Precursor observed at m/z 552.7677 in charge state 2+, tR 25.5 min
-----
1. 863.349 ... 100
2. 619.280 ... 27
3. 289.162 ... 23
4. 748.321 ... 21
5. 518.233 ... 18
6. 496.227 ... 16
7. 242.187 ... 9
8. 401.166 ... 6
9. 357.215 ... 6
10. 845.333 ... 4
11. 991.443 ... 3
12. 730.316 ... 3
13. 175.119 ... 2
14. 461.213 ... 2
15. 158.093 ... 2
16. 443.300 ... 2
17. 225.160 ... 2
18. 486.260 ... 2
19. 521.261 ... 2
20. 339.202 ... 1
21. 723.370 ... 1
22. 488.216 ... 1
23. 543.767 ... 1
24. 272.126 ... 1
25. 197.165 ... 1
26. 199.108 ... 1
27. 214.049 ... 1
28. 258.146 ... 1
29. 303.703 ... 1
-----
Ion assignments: 863.349: y9 | 619.280: y7 | 289.162: y3 | 748.321: y8 | 518.233: y6 | 496.227: y10++ | 242.187: b2 | 357.215: b3 | 845.333: y9-H2O | 991.443: y10 | 730.316: y8-H2O | 175.119: y1 | 461.213: y5 | 158.093: y1-NH3 | 225.160: b2-NH3 | 486.260: b4 | 339.202: b3-H2O | 543.767: p-H2O++
Potential peptides:
  LKDETGGDGGR (confidence 0.99)
Bonds covered: 8 of 10 | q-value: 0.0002 | Observed mass: 1103.521 Da | Order not shown by the fragments: G7-D8

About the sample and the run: Sample organism: Arabidopsis thaliana. The enzyme used for digestion was trypsin.